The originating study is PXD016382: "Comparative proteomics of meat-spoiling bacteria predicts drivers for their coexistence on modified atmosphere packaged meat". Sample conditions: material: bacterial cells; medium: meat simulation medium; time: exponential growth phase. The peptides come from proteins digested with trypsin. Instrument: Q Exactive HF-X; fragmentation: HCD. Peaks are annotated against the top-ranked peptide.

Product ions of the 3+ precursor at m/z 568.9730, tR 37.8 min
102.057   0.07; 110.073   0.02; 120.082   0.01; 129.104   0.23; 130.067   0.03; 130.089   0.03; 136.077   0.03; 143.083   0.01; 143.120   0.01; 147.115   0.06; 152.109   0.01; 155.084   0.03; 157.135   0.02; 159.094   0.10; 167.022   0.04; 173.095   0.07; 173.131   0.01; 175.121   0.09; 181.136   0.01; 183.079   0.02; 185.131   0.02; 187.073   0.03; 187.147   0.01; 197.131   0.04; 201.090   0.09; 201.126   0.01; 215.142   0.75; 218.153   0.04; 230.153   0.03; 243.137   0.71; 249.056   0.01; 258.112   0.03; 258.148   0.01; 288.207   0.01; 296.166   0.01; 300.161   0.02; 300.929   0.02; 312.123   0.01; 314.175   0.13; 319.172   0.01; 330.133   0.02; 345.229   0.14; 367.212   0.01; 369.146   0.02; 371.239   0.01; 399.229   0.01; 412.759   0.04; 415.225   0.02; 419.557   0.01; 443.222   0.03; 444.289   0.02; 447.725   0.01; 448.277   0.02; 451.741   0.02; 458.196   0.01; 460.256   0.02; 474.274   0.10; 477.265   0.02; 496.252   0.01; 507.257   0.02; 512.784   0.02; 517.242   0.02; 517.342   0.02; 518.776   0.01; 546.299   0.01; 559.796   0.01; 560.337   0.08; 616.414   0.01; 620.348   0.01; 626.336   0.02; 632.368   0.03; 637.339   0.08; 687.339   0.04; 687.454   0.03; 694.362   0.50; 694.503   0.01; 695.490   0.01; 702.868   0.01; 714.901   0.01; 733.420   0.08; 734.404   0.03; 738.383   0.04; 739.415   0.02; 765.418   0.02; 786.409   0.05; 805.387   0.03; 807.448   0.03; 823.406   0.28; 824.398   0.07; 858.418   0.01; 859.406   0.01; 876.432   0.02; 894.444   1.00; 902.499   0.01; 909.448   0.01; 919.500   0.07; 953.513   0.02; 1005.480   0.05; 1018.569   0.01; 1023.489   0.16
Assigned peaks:
147.115: y1+
517.342: y4+
632.368: y5+
733.420: y6+
367.212: y6++
919.500: y7+
460.256: y7++
1018.569: y8+
702.868: y12++
738.383: y13++
230.153: b2+
687.339: b7+
786.409: b8+
129.104: y1-H2O+
130.089: y1-NH3+
258.148: y2-H2O+
130.067: y2-NH3++
451.741: y7-NH3++
102.057: imm. E
159.094: imm. W
Call: TKAAEGEVWTDLKEK
Certainty: 0.90
Could also be: n/a
Theoretical neutral mass: 1703.8730 Da
Mass error: +14.2 ppm
Explained intensity: 15%
Bond coverage: 8 of 14
Protein: 30S ribosomal protein S1 (rpfA, A0A1D2LUN4)
Position in protein: 84-98
Measured neutral mass: 1703.897 Da
Order not shown by the fragments: T1-K2, A4-E7, L12-E14
Probable second peptide in the scan: LEAEGYEGIR [z=2] - y1+ 175.121, b2+ 243.137, y2+ 288.207, b3+ 314.175, y3+ 345.229, b4+ 443.222, y4+ 474.274, y5+ 637.339, y6+ 694.362, y7+ 823.406, y8+ 894.444, y9+ 1023.489